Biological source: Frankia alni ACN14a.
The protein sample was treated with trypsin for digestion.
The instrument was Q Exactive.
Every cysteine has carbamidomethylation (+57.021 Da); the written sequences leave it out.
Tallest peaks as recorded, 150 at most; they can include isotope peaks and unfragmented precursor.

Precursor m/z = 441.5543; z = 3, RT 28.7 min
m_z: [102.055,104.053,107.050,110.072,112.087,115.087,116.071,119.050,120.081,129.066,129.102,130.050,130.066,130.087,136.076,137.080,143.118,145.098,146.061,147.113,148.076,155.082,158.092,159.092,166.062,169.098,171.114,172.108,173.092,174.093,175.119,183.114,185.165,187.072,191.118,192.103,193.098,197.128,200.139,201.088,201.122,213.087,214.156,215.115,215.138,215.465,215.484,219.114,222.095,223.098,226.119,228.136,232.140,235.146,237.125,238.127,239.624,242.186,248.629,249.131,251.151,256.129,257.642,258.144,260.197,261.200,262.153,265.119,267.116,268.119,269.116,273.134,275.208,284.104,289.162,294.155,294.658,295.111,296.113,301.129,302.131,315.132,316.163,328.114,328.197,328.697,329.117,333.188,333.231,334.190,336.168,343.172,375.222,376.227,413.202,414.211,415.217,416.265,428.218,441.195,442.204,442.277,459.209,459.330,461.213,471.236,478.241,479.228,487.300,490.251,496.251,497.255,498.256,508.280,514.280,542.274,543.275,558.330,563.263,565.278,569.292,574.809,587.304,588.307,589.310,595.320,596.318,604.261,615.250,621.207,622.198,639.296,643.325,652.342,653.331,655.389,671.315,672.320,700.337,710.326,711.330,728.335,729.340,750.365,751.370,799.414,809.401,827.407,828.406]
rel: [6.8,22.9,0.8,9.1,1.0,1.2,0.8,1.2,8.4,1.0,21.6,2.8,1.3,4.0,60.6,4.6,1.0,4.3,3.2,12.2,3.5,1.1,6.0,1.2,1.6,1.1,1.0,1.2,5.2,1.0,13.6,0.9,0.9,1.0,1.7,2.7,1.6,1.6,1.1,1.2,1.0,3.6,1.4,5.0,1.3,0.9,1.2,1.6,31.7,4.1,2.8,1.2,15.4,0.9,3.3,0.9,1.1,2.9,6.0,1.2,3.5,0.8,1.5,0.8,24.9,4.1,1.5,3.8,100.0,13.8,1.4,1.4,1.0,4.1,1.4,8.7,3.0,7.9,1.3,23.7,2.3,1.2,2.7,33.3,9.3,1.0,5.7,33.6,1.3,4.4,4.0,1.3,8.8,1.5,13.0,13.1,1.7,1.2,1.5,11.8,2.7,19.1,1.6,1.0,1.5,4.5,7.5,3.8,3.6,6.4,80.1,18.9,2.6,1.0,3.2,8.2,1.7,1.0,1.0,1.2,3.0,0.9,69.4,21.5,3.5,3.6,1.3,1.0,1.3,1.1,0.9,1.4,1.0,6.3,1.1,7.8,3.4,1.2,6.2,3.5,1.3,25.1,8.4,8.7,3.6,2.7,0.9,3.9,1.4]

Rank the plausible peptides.
1. YHLGAEGVYTGR: almost certain

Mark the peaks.
ion	m/z
immonium E	102.055
immonium H	110.072
immonium R-17	112.087
int. GA	129.066
immonium Y	136.076
immonium Y 13C	137.080
int. LG-28	143.118
y1-17	158.092
int. LG	171.114
int. AE-28	173.092
int. AE-28 13C	174.093
y1	175.119
int. EG	187.072
int. AE	201.088
y2-17	215.115
y2	232.140
int. YT-28	237.125
int. YT-28 13C	238.127
y4-18^2	239.624
y4^2	248.629
y4^2 13C	249.131
int. HL	251.151
int. YT	265.119
a2	273.134
b2	301.129
b2 13C	302.131
int. GAEG	315.132
y3-17	316.163
y3	333.188
y3 13C	334.190
b3	414.211
b3 13C	415.217
b4	471.236
y4-18	478.241
y4-17	479.228
y4	496.251
y4 13C	497.255
y4 13C2	498.256
a5	514.280
b5	542.274
b5 13C	543.275
y5	595.320
y5 13C	596.318
a6	643.325
y6	652.342
b6	671.315
b6 13C	672.320
a7	700.337
b7-18	710.326
b7-18 13C	711.330
b7	728.335
b7 13C	729.340
a8	799.414
b8-18	809.401
b8	827.407
b8 13C	828.406

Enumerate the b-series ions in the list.
b2, b3, b4, b5, b6, b7 and b8.

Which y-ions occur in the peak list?
y1, y2, y3, y4, y5 and y6.

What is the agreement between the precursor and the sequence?
Against the calculated m/z of 441.5544, the error is -0.3 ppm.

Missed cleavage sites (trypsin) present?
None present.